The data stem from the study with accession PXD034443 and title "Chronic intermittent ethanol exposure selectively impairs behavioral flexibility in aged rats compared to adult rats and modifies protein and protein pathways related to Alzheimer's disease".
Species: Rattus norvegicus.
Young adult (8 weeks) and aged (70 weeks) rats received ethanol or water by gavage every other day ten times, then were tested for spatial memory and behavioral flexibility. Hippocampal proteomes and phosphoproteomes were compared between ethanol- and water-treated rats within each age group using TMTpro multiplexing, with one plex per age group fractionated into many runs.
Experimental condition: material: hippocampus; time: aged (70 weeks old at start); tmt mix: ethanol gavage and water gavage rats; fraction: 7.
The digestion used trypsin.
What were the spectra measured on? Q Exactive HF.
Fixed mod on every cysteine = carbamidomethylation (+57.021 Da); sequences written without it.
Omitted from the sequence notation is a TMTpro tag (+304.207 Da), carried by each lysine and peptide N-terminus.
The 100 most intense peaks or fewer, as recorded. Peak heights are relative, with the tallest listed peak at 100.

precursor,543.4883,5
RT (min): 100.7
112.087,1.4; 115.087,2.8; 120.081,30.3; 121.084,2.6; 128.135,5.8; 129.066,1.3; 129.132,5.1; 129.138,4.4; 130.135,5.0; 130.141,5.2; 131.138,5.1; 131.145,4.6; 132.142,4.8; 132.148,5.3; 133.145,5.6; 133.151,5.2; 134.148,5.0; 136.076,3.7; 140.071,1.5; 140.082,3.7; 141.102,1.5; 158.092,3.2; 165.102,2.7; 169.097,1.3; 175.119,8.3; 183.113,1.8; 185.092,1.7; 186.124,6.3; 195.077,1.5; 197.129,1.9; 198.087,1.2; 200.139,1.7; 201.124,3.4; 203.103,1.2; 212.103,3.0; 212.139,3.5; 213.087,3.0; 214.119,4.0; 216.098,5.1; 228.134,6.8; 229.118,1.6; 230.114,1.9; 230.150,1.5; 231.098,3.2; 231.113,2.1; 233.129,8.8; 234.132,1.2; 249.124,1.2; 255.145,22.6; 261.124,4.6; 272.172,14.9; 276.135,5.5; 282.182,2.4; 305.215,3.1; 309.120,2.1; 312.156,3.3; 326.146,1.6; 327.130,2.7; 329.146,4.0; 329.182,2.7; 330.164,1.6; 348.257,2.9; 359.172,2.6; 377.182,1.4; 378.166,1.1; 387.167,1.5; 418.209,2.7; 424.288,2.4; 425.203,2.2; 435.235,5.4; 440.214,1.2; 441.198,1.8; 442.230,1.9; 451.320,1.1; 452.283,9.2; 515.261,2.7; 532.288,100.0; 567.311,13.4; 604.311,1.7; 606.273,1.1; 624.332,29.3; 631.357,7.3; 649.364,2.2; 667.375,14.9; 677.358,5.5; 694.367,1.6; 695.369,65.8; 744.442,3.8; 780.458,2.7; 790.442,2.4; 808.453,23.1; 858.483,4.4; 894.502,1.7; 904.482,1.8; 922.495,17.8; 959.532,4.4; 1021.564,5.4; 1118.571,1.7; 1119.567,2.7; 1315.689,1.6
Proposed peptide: FDGALNVDLTEFQTNLVPYPR (confidence 99%)
Chemical formula: C118[13C]7H190N28[15N]2O37
Monoisotopic mass: 2712.4084 Da
Share of listed intensity explained: 91%
Bonds covered: 15 of 20
Neutral mass: 2712.405 Da
Residues whose order the peaks leave open: D8-Q13
Peaks accounted for: imm(R-NH3) (112.087), imm(F) (120.081), imm(F) M+1 (121.084), tag reporter (128.135), int. GA (129.066), tag reporter (129.132), tag reporter (129.138), tag reporter (130.135), tag reporter (130.141), tag reporter (131.138), tag reporter (131.145), tag reporter (132.142), tag reporter (132.148), tag reporter (133.145), tag reporter (133.151), tag reporter (134.148), imm(Y) (136.076), y(1)-NH3 (158.092), y(1) (175.119), int. NV-CO (186.124), int. VP (197.129), int. TN-H2O (198.087), int. LN-CO (200.139), int. DL-CO (201.124), int. TE-CO (203.103), int. QT-H2O (212.103), int. TE-H2O (213.087), int. NV (214.119), int. TN (216.098), int. LN (228.134), int. DL (229.118), int. QT (230.114), int. TE (231.098), int. PY-CO (233.129), int. PY-CO M+1 (234.132), y(2)-NH3 (255.145), int. PY (261.124), y(2) (272.172), int. FQ (276.135), whole tag (305.215), int. DLT-H2O (312.156), int. NVD (329.146), int. TNL (329.182), int. DLT (330.164), int. FQT-H2O (359.172), int. FQT (377.182), int. TEF (378.166), y(3)-NH3 (418.209), a(1) (424.288), y(3) (435.235), int. LNVD (442.230), b(1) (452.283), y(4)-NH3 (515.261), y(4) (532.288), b(2) (567.311), b(3) (624.332), y(5) (631.357), a(4) (667.375), b(4)-H2O (677.358), b(4) (695.369), y(6) (744.442), a(5) (780.458), b(5)-H2O (790.442), b(5) (808.453), y(7) (858.483), a(6) (894.502), b(6)-H2O (904.482), b(6) (922.495), y(8) (959.532), b(7) (1021.564), b(8)-H2O (1118.571), b(8)-NH3 (1119.567)